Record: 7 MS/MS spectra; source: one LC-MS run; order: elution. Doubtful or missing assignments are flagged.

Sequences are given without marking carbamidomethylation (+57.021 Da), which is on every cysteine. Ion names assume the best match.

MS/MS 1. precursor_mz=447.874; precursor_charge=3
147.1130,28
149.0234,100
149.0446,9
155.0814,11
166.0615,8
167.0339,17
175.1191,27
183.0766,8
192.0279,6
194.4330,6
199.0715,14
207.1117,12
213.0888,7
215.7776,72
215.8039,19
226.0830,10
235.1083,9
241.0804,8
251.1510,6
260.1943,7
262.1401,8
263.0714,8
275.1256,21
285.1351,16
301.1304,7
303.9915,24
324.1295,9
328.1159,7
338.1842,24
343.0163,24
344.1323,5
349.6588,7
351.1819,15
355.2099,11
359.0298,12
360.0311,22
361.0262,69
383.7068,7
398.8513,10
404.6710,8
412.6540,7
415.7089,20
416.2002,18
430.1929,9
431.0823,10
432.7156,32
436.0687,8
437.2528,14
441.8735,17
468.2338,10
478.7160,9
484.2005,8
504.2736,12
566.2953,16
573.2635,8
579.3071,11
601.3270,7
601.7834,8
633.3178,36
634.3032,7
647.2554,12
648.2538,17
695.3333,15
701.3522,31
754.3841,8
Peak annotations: 147.1130 (y1 +K) | 262.1401 (y2 +D) | 504.2736 (y4 +EL) | 633.3178 (y5 +E) | 478.7160 (y8^2 +ADH) | 398.8513 (y10^3 +HT) | 285.1351 (b2 +FH) | 484.2005 (b8^2) | 441.8735 (prec-H2O^3)
Top hit: FHTADHEELDK (confidence 0.80); alternatively ENYAYGDRPEK (confidence 0.05)
More than one peptide fits the precursor and some of the fragments.

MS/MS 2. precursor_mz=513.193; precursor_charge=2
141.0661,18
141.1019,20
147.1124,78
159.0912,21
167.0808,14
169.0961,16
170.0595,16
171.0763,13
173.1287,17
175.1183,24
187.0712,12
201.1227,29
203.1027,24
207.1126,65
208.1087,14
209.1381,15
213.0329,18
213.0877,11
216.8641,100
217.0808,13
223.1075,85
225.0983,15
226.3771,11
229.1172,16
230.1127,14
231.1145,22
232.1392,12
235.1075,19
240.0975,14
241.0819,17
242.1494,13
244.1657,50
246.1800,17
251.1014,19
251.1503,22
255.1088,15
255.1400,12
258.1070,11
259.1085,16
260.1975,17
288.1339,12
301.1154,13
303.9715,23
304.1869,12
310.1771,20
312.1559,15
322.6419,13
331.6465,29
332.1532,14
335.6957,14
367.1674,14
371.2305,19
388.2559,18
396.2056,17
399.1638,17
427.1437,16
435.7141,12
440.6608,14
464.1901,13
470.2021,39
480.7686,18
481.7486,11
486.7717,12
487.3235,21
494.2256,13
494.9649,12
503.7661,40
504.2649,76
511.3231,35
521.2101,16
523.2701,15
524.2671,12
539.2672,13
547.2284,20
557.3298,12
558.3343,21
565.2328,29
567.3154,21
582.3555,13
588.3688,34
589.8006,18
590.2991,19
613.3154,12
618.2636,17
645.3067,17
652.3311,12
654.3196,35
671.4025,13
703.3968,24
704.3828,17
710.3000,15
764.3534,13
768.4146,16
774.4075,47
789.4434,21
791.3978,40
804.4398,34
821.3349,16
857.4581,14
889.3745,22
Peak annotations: -
Top hit: unassigned

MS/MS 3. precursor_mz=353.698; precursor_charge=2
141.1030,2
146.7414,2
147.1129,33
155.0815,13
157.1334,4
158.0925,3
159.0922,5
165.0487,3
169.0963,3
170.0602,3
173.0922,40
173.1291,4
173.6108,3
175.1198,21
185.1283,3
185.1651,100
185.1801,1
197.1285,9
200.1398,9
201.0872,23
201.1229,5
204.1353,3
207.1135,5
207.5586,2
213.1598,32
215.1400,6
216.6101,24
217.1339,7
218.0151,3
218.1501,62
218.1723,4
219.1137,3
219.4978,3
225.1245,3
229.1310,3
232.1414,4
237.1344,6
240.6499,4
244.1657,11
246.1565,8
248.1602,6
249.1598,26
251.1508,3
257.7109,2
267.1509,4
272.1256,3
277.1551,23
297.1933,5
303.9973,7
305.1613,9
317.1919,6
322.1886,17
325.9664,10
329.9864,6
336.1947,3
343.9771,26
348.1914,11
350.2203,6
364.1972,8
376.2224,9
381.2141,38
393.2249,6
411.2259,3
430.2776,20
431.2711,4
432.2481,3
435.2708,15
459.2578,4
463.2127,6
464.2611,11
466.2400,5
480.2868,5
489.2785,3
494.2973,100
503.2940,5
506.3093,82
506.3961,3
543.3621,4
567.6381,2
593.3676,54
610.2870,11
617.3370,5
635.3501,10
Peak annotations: -
Top hit: none found

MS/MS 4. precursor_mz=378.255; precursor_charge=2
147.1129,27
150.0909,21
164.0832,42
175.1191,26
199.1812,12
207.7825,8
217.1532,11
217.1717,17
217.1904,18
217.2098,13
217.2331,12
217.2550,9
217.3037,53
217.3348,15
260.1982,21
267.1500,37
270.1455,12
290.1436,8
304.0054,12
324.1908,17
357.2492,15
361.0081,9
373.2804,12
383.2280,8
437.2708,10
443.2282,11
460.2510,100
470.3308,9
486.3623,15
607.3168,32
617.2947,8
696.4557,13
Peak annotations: -
Top hit: no reliable match

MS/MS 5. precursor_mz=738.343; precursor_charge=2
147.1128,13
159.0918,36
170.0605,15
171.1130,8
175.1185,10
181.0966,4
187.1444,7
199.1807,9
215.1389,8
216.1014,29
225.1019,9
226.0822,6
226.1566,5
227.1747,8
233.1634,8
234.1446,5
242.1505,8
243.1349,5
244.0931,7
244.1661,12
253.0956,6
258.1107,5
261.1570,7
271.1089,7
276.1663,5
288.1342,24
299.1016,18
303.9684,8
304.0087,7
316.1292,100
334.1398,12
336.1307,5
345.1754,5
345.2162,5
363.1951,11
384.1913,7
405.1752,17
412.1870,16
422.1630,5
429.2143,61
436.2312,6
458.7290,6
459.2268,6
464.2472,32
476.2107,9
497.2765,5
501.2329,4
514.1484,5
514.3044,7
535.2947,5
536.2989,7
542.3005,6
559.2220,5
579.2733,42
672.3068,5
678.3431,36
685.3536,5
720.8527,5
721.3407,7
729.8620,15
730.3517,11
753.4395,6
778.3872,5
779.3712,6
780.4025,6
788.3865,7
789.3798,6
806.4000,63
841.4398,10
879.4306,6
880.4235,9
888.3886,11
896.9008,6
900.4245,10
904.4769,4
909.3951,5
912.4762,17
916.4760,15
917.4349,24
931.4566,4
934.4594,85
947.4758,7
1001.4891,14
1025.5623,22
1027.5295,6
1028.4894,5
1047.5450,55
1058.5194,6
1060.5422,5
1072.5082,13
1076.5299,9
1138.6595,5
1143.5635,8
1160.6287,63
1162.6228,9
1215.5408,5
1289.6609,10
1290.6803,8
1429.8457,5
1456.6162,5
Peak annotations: -
Top hit: unidentified
Several fragments fit a peptide of similar m/z: WELLQQVDTSTR/2 at m/z 738.38, with 175.1185 (y1) | 276.1663 (y2) | 316.1292 (b2) | 429.2143 (b3) | 464.2472 (y4) | 542.3005 (b4) | 579.2733 (y5) | 678.3431 (y6) | 806.4000 (y7) | 934.4594 (y8) | 1047.5450 (y9) | 1160.6287 (y10) | 1289.6609 (y11)

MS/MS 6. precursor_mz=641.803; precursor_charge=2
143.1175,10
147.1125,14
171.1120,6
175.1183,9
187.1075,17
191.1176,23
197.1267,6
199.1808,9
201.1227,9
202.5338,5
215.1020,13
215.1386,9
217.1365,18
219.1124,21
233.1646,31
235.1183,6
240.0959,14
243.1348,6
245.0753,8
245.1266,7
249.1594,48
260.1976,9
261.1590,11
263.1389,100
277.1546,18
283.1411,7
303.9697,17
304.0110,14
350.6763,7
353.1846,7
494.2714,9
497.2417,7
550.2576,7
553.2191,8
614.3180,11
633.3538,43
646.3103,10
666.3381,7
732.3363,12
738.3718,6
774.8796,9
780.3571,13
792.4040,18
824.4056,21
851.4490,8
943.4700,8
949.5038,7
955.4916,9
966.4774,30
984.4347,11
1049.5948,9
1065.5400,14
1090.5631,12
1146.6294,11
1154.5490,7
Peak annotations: -
Top hit: unknown

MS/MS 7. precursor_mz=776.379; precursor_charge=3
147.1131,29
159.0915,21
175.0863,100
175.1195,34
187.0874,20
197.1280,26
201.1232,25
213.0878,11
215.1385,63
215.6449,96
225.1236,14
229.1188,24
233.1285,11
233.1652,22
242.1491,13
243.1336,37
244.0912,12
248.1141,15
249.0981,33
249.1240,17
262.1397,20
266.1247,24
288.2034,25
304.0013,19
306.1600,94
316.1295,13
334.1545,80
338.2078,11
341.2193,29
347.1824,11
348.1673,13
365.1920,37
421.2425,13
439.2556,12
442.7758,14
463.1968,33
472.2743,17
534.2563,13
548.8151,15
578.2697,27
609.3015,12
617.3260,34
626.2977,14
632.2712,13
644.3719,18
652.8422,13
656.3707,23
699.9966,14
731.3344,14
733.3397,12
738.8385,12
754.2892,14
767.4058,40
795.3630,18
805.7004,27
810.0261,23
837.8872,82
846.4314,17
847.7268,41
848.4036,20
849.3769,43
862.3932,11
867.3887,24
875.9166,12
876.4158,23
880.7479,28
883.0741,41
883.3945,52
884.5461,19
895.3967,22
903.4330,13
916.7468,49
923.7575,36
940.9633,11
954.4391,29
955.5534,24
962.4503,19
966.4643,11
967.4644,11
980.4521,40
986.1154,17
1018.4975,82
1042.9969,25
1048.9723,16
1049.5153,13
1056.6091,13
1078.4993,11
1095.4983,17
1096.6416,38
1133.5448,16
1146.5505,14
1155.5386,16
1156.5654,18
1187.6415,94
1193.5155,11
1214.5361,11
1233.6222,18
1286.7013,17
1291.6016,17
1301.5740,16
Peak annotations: -
Top hit: unassigned

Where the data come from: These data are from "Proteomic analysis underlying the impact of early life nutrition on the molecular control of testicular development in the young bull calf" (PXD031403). The sample was obtained from Bos taurus. Recorded for this sample: material: testes parenchyma. Enzyme used for proteolysis: trypsin. Acquisition: HCD on Q Exactive.